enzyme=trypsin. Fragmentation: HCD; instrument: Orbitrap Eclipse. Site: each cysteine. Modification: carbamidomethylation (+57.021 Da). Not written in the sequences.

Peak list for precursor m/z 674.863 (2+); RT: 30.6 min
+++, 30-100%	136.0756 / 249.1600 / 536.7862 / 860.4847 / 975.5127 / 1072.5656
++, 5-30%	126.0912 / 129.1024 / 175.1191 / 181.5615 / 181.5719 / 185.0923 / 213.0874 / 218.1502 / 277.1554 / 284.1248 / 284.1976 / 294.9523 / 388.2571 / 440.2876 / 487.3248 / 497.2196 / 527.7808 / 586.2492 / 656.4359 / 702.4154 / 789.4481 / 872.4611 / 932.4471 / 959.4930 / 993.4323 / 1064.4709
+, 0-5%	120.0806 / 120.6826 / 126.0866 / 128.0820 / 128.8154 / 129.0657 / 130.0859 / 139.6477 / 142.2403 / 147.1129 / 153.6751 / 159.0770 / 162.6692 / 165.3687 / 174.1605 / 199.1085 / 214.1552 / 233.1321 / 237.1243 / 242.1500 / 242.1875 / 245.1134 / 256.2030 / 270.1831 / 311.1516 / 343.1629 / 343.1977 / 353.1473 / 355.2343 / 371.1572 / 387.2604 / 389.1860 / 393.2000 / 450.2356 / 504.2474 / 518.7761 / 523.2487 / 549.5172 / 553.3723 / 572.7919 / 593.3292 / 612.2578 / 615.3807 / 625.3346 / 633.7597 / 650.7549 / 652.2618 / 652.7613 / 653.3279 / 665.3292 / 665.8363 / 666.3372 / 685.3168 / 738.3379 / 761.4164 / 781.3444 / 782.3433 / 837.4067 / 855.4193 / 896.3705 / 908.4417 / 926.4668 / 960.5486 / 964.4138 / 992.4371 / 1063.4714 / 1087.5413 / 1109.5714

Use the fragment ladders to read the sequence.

The precursor is at m/z 674.863, its charge is 2+, and its neutral mass is 1347.711 Da.

y series read C-terminus first; origin at water plus a proton (19.018):
y1 147.1129: +128.0951 = K
y2 218.1502: +71.0373 = A
y 388.2571: +170.1069 = possibly A + V, or G + L/I (order not shown)
y 487.3248: +99.0677 = V
y 615.3807: +128.0559 = Q
y 702.4154: +87.0347 = S
y 789.4481: +87.0327 = S
y 860.4847: +71.0366 = A
y 975.5127: +115.0280 = D
y 1072.5656: +97.0529 = P
Intact peptide (MH+) less the final y ion: 276.15 = possibly L/I + Y (order not shown)

That gives [276.15 Da]PDASSQV[170.1069 Da]AK; these steps do not settle the rest.

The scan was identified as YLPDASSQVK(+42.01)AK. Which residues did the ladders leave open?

YL accounts for the 276.15 gap (calc. 276.147).
K(+42.01) accounts for the 170.1069 gap (calc. 170.106).
Calculated mass 1347.703 Da; observed 1347.711 Da.

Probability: 99%
Interpreted peaks: 126.09 immonium K(ac)-NH3, 129.10 y1-H2O+, 130.09 y1-NH3+, 136.08 immonium Y, 147.11 y1+, 159.08 int(AS), 185.09 int(PD-CO), 213.09 int(PD), 214.16 int(K(+42.01)A-CO), 218.15 y2+, 242.15 int(K(+42.01)A), 242.19 int(VK(+42.01)-CO), 249.16 a2+, 270.18 int(VK(+42.01)), 277.16 b2+, 284.12 int(PDA), 343.20 y6-NH3++, 371.16 int(PDAS), 388.26 y3+, 487.32 y4+, 527.78 y10-H2O++, 536.79 y10++, 586.25 int(PDASSQ), 593.33 y11++, 615.38 y5+, 702.42 y6+, 789.45 y7+, 860.48 y8+, 975.51 y9+, 1072.57 y10+